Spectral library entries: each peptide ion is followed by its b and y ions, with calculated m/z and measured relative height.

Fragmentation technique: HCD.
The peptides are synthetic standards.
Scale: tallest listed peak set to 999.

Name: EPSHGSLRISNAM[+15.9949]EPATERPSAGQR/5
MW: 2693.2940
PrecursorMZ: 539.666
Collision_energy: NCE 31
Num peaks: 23
175.12 26 y1
227.10 8 b2
360.20 6 y3
386.21 23 y7^2
390.54 215 y11^3
417.21 10 b12^3
432.72 11 b8^2
450.74 42 y8^2
466.23 6 b13^3
482.56 43 y13^3
501.26 197 y9^2
518.27 12 y5
532.78 7 b10^2
536.78 196 y10^2
585.30 999 y11^2
589.80 49 b11^2
615.32 31 y6
625.32 137 b12^2
649.83 130 y12^2
698.84 41 b13^2
723.34 21 y13^2
755.36 28 b21^3
763.36 26 b14^2

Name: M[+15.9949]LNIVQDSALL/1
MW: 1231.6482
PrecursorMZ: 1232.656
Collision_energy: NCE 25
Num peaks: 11
261.13 127 b2
375.17 183 b3
488.25 614 b4
587.32 694 b5
646.34 401 y6
715.38 359 b6
745.41 164 y7
830.41 347 b7
917.44 232 b8
988.48 999 b9
1101.56 891 b10

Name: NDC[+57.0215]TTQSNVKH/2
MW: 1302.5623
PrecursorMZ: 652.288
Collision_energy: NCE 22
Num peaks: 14
156.08 658 y1
230.08 238 b2
284.17 311 y2
390.11 175 b3
497.28 84 y4
537.75 999 y9^2
584.32 244 y5
595.27 579 y10^2
712.37 106 y6
813.42 360 y7
914.47 375 y8
1020.41 289 b9
1074.50 195 y9
1148.50 202 b10

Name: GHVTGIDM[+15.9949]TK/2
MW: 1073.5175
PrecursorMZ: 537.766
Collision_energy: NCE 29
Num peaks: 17
147.11 54 y1
195.09 999 b2
248.16 48 y2
294.16 402 b3
395.20 141 y3
395.20 141 b4
452.23 10 b5
509.26 74 y9^2
510.22 69 y4
565.31 19 b6
623.31 12 y5
680.33 175 y6
680.34 175 b7
781.38 462 y7
827.37 18 b8
880.44 346 y8
928.42 14 b9

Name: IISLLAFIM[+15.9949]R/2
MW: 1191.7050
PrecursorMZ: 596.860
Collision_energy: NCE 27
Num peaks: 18
175.12 26 y1
227.18 329 b2
314.21 197 b3
322.15 30 y2
383.72 23 y6^2
427.29 150 b4
435.24 72 y3
440.26 5 y7^2
483.78 16 y8^2
540.38 40 b5
582.31 227 y4
611.41 20 b6
653.34 513 y5
758.48 12 b7
766.43 380 y6
879.51 117 y7
966.54 999 y8
1079.63 47 y9

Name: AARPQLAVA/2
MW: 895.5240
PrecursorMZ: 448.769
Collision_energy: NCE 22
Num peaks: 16
143.08 1 b2
189.12 217 y2
260.16 13 y3
262.65 12 b5^2
299.18 22 b3
319.19 126 b6^2
354.71 707 b7^2
373.24 4 y4
396.24 8 b4
404.25 322 b8^2
524.29 51 b5
598.36 9 y6
637.38 194 b6
708.42 999 b7
754.46 6 y7
807.48 120 b8

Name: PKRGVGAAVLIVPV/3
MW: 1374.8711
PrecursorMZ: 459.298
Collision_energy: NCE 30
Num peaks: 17
118.09 5 y1
215.14 999 y2
314.21 19 y3
333.71 4 b7^2
369.22 32 b8^2
382.26 4 b3
418.76 267 b9^2
475.30 714 b10^2
531.84 345 b11^2
538.35 7 b5
581.38 73 b12^2
595.37 4 b6
666.40 15 b7
737.44 31 b8
836.51 79 b9
949.59 120 b10
1062.68 43 b11